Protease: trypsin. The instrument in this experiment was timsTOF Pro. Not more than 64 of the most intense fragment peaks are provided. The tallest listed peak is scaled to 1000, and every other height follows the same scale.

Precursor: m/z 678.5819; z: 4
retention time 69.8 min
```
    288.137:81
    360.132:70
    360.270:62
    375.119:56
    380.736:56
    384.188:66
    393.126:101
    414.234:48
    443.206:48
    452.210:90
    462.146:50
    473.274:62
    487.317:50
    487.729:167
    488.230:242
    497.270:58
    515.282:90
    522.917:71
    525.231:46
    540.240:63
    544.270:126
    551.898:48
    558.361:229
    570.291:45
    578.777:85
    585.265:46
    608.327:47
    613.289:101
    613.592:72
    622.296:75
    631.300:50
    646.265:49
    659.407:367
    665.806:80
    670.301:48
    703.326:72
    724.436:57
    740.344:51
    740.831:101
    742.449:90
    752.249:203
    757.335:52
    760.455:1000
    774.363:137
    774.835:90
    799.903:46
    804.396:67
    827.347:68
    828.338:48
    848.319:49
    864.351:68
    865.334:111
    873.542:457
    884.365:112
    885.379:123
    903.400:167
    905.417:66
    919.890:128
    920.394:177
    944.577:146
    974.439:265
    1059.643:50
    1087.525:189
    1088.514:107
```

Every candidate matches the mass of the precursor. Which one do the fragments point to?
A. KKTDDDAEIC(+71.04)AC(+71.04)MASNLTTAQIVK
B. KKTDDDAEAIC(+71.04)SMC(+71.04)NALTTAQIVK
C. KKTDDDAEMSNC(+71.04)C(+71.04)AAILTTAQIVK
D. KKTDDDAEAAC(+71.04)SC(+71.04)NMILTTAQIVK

The answer is KKTDDDAEAIC(+71.04)SMC(+71.04)NALTTAQIVK, option B. How many b and y ions match? 14 for A, 22 for B, 13 for C and 15 for D.

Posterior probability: 0.99
Fragment annotation:
| m/z | ion |
|---|---|
| 288.137 | internal-IC(+71.04) |
| 360.132 | internal-C(+71.04)NA |
| 380.736 | y(7)++ |
| 393.126 | internal-C(+71.04)SM |
| 414.234 | internal-TAQI |
| 443.206 | b(8)-H2O++ |
| 452.210 | b(8)++ |
| 473.274 | b(4) |
| 487.317 | y(4) |
| 487.729 | b(9)++ |
| 544.270 | b(10)++ |
| 551.898 | b(14)+++ |
| 558.361 | y(5) |
| 570.291 | b(5)-H2O |
| 608.327 | y(11)-NH3++ |
| 613.592 | b(16)+++ |
| 622.296 | b(11)-H2O++ |
| 631.300 | b(11)++ |
| 659.407 | y(6) |
| 665.806 | b(12)-H2O++ |
| 703.326 | b(6) |
| 742.449 | y(7)-H2O |
| 757.335 | b(7)-NH3 |
| 760.455 | y(7) |
| 774.363 | b(7) |
| 804.396 | y(14)-NH3++ |
| 827.347 | b(14)++ |
| 873.542 | y(8) |
| 884.365 | b(15)++ |
| 885.379 | b(8)-H2O |
| 903.400 | b(8) |
| 919.890 | b(16)++ |
| 920.394 | b(16)++ M+1 |
| 944.577 | y(9) |
| 974.439 | b(9) |
| 1087.525 | b(10) |